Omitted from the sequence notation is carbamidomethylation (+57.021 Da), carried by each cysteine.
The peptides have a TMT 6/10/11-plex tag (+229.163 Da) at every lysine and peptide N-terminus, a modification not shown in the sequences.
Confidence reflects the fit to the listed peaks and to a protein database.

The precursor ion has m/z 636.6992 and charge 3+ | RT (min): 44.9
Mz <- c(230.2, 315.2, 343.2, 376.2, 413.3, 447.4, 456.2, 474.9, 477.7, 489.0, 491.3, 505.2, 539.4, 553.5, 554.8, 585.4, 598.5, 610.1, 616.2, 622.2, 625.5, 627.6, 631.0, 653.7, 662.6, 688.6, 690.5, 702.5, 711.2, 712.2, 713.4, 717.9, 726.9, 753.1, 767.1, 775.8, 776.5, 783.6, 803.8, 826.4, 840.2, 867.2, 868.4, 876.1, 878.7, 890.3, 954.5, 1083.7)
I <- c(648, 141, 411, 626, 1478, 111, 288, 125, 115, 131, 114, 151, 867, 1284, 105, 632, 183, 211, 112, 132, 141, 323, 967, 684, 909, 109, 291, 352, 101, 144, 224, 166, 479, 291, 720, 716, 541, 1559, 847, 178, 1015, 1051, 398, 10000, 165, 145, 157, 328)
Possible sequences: {"LLEQLQEIGQEK + a sodium ion in place of a proton (+21.982 Da) (site open)": "90%"}
Protein's organism: Homo sapiens
Assigned peaks: y11^2 (783.6), b7^2 (553.5), precursor-18^3 (631.0), y9^2 (662.6), b11^2 (767.1), b3 (585.4), y1 (376.2), y10^2 (726.9), b1 (343.2), b10^2 (702.5), y4 (690.5), b2 (456.2), b4 (713.4), b8^2 (610.1)

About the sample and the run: Sample source (organism): Homo sapiens. Recorded for this sample: material: cell line lysate. Digest: trypsin. Measured on Orbitrap Fusion (CID). Fragment m/z values are accurate only to about 0.5.